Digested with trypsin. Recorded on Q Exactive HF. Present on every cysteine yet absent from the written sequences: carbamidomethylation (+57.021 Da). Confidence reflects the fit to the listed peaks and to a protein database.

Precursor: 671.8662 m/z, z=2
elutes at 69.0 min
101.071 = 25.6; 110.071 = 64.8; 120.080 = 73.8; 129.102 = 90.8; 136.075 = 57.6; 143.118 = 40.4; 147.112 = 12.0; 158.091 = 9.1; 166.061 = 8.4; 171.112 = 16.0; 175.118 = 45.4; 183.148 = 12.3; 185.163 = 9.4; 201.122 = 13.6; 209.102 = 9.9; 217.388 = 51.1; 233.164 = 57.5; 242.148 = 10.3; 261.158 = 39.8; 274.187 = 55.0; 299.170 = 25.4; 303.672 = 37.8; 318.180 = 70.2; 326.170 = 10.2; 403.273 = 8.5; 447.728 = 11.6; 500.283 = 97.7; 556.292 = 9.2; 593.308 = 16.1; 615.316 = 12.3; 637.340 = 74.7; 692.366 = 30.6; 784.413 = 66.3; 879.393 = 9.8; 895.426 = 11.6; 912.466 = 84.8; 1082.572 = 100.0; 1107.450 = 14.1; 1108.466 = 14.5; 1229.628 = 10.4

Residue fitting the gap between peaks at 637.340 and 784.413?
The match is phenylalanine (F): gap 147.073, residue mass 147.068.

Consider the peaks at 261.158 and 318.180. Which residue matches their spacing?
Difference 57.022, in line with glycine (G) (residue mass 57.021).

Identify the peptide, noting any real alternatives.
IFGIQFHPEVR
Assignment confidence: 99%

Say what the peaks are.
175.118 [y1], 274.187 [y2], 500.283 [y4], 637.340 [y5], 784.413 [y6], 912.466 [y7], 1082.572 [y9], 1229.628 [y10], 615.316 [y10++], 261.158 [b2], 318.180 [b3], 158.091 [y1-NH3], 447.728 [y7-H2O++], 233.164 [a2], 143.118 [internal-GI-CO], 171.112 [internal-GI], 242.148 [internal-IQ], 299.170 [internal-GIQ], 326.170 [internal-PEV], 101.071 [imm Q], 110.071 [imm H], 120.080 [imm F]

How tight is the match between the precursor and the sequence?
Error -1.1 ppm vs. calculated m/z 671.8670.

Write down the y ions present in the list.
y1, y2, y4, y5, y6, y7, y9 and y10.